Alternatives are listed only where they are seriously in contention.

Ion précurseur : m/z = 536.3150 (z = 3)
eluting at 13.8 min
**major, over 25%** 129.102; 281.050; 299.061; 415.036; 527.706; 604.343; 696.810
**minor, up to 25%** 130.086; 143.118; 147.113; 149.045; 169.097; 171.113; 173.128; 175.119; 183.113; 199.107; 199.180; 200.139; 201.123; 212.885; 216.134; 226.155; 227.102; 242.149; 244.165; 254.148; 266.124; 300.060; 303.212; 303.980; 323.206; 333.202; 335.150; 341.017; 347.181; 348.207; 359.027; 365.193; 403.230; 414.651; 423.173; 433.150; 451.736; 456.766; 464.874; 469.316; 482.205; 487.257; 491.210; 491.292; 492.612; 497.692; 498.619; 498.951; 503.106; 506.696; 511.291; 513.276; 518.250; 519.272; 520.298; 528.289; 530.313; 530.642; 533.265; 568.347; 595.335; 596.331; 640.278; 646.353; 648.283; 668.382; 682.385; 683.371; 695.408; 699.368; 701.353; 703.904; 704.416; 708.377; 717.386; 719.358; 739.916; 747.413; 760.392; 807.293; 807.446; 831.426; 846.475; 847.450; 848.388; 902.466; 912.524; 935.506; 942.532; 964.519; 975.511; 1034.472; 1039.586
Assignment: no peptide assigned

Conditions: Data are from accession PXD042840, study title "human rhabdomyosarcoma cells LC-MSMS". The sample comes from Homo sapiens. Sample conditions: strain: RD cell line; EV-A71 strain H; material: cells; medium: DMEM with 2% FBS; treatment: EV-A71 infection + vehicle (PBS); dose: MOI 0.01; time: 24 h. The digest was prepared with trypsin. Instrument: Q Exactive HF; fragmentation: HCD.